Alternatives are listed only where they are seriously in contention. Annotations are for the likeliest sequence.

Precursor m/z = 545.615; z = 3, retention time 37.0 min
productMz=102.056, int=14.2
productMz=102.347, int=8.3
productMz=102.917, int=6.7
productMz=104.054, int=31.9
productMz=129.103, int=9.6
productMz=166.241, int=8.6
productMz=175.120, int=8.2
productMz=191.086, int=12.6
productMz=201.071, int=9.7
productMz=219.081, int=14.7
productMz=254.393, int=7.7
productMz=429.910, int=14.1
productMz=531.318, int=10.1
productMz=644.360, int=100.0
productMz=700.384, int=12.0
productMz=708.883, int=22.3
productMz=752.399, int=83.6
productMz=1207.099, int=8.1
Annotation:
y1: 175.120
y8^2: 531.318
y10^2: 644.360
y10^3: 429.910
y11^2: 708.883
y12^2: 752.399
b2: 219.081
b2-H2O: 201.071
a2: 191.086
immonium E: 102.056
immonium M: 104.054
Ranked matches:
1) MSEPEEIVRFLER: 0.90
PTMs: none | Chemical formula: C71H115N19O23S | Monoisotopic mass: 1633.8134 Da | Intensity explained: 84% | Order taken from the database: P4-E5, E6-E12

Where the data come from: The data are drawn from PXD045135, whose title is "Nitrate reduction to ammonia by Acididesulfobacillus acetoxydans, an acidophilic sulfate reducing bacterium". Material from Acididesulfobacillus acetoxydans was analysed. Experimental condition: strain: DSM 29876; material: cells; medium: anoxic basal medium with glycerol and yeast extract; time: mid-exponential phase; treatment: nitrate as electron acceptor (20 mM nitrate). Protease used: trypsin. Spectra from Orbitrap Exploris 480, fragmentation method HCD.